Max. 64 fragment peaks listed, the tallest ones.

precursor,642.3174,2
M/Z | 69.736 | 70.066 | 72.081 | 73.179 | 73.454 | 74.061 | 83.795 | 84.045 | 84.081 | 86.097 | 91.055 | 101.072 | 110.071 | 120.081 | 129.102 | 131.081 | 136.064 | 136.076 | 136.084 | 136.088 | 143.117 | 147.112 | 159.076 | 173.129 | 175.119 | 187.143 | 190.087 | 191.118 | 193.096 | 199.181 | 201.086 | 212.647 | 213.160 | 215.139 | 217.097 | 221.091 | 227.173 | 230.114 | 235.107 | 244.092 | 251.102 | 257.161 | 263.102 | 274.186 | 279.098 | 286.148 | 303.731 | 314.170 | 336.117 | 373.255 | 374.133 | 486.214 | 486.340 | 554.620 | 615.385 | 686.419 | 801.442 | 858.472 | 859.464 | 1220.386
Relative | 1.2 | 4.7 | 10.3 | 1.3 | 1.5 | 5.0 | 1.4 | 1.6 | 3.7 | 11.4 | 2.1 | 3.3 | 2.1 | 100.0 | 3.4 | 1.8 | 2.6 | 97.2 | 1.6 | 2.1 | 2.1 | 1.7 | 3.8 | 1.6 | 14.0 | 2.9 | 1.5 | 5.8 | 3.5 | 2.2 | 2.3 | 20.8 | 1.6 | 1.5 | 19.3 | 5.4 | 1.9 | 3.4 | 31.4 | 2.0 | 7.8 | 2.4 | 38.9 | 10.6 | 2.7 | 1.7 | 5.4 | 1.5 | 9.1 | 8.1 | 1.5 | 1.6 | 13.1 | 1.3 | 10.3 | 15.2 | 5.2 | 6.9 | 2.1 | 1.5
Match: FDYGDAELVVR
How sure: 99%
Elemental formula: C58H86N14O19; Monoisotopic mass: 1282.6194 Da; Cleavages seen: 9 of 10; Precursor neutral mass: 1282.620 Da
Annotation:
- 120.081: immonium F
- 136.076: immonium Y
- 263.102: b2+
- 235.107: a2+
- 686.419: y6+
- 175.119: y1+
- 486.340: y4+
- 86.097: immonium L/I
- 274.186: y2+
- 615.385: y5+
- 72.081: immonium V
- 336.117: int. DYG
- 373.255: y3+
- 251.102: int. DY-CO
- 858.472: y8+
- 221.091: int. YG
- 801.442: y7+
- 193.096: int. YG-CO
- 279.098: int. DY
- 257.161: y2-NH3+
- 201.086: int. AE
- 244.092: int. GDA
- 84.045: immonium E-H2O
- 213.160: int. LV
- 314.170: int. AEL

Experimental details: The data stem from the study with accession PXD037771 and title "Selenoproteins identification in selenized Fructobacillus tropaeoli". The sample was sourced from Fructobacillus tropaeoli. Proteolysis was carried out with trypsin. Fragmentation was carried out by HCD, with Q Exactive HF as the instrument.